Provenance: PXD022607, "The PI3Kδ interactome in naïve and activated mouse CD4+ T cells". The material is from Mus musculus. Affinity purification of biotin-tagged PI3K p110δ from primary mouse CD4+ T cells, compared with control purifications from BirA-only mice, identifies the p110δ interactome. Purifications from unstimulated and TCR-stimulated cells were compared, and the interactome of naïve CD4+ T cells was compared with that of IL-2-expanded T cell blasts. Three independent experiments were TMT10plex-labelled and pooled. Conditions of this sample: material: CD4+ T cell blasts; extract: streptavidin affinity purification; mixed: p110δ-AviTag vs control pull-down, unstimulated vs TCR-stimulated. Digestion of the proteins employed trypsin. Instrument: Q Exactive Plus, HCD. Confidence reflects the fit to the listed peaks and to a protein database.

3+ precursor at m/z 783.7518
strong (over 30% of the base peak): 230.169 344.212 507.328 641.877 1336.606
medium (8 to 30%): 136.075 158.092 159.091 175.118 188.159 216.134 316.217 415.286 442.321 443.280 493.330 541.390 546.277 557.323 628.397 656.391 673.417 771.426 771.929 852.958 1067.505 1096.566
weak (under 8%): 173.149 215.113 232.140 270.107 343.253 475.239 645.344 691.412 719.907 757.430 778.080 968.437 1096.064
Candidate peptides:
#1 (tmt)-NVNVK(tmt)PGDVC(cam)YVAGWGR (prob. 99%)
Theoretical neutral mass: 2348.2465 Da; Share of listed intensity explained: 82%; Bonds covered: 13 of 16; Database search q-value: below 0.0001; Source protein: Granzyme B(G,H) (Gzmb, P04187); Protein positions: 133-149; Organism: Mus musculus; Observed mass: 2348.234 Da; Stretches of unproven order: P6-D8, G14-W15
What each peak is: 136.075 (Y immonium), 158.092 (y(1)-NH3), 159.091 (W immonium), 175.118 (y(1)), 215.113 (y(2)-NH3), 230.169 (whole tag), 232.140 (y(2)), 270.107 (internal-PGD), 316.217 (a(1)), 344.212 (b(1)), 415.286 (a(2)), 443.280 (b(2)), 475.239 (y(4)), 507.328 (b(5)²⁺), 546.277 (y(5)), 557.323 (b(3)), 628.397 (a(4)), 641.877 (b(8)²⁺), 645.344 (y(6)), 656.391 (b(4)), 691.412 (b(9)²⁺), 771.426 (b(10)²⁺), 771.929 (b(10)²⁺ iso1), 778.080 (precursor-NH3³⁺), 852.958 (b(11)²⁺), 968.437 (y(8)), 1067.505 (y(9)), 1336.606 (y(12))